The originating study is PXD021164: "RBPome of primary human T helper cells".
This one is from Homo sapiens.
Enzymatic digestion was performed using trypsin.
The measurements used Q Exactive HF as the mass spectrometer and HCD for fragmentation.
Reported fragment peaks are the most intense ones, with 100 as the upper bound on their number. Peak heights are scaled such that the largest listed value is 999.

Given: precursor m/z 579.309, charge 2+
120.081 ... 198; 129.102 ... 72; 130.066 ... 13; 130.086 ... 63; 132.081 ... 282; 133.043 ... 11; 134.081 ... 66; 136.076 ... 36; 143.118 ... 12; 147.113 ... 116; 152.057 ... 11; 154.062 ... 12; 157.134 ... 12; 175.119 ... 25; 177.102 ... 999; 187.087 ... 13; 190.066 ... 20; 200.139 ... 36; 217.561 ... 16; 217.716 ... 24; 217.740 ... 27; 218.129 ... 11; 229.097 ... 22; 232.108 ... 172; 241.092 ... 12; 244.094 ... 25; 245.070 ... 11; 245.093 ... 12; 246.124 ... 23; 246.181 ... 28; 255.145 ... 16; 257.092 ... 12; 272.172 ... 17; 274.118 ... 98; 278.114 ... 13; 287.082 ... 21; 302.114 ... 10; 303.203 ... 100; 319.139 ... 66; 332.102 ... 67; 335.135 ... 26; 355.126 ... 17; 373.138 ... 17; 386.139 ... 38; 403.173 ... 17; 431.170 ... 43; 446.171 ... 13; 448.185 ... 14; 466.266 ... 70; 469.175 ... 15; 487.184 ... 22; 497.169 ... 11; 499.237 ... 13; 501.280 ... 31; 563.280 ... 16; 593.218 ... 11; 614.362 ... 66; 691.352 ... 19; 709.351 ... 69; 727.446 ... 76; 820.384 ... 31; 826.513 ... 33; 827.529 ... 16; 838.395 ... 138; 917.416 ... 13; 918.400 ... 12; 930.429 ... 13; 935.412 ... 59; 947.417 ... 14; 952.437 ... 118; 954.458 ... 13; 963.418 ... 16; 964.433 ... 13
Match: [+57.0215]-C[+57.0215]NVIITQPR
P(correct): 40%
Could also be: none in contention
Annotation: y1 175.12, y2 272.17, y4 501.28, y5 614.36, y6 727.45, y7 826.51, b2 332.10, b3 431.17, y2-NH3 255.15, a1 190.07, a3 403.17, imm. C(cam) 133.04